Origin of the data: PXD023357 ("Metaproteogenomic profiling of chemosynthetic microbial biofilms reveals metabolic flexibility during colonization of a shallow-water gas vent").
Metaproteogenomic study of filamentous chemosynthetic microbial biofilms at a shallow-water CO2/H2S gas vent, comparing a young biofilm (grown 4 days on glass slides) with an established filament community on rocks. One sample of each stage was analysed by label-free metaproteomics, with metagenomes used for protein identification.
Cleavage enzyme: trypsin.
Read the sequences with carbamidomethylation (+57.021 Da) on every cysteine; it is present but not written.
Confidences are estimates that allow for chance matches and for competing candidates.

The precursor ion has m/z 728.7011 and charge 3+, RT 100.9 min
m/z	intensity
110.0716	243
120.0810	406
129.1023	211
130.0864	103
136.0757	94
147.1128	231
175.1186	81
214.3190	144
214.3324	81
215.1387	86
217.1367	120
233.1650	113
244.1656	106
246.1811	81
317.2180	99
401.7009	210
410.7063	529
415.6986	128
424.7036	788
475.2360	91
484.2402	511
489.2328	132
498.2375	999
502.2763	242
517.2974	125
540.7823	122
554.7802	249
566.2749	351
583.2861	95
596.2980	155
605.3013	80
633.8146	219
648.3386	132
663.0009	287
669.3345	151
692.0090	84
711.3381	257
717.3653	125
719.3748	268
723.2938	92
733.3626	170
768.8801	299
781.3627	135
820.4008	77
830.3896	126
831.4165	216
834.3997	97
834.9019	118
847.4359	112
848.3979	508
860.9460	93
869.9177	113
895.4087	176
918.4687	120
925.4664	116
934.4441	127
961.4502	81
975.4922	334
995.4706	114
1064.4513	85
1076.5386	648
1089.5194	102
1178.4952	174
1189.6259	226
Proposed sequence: EAPREQHFITGAQAMAEAVK
Probability: 99%
Other contenders: none
Mods: none; Chemical formula: C94H150N28O30S; Theoretical neutral mass: 2183.0793 Da; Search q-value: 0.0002
Fragment matches:
110.0716	immonium H
120.0810	immonium F
129.1023	y1-H2O
130.0864	y1-NH3
147.1128	y1
215.1387	internal IT
246.1811	y2
317.2180	y3
415.6986	b7-H2O^2+
424.7036	b7^2+
489.2328	b8-H2O^2+
498.2375	b8^2+
517.2974	y5
554.7802	b9^2+
583.2861	b5
596.2980	b10-H2O^2+
605.3013	b10^2+
633.8146	b11^2+
648.3386	y6
669.3345	b12^2+
711.3381	b6
719.3748	y7
733.3626	b13^2+
768.8801	b14^2+
820.4008	a7
830.3896	b7-H2O
834.3997	b15^2+
834.9019	b15^2+ isotope
847.4359	y8
848.3979	b7
869.9177	b16^2+
918.4687	y9
934.4441	b17^2+
961.4502	b18-NH3^2+
975.4922	y10
995.4706	b8
1076.5386	y11
1189.6259	y12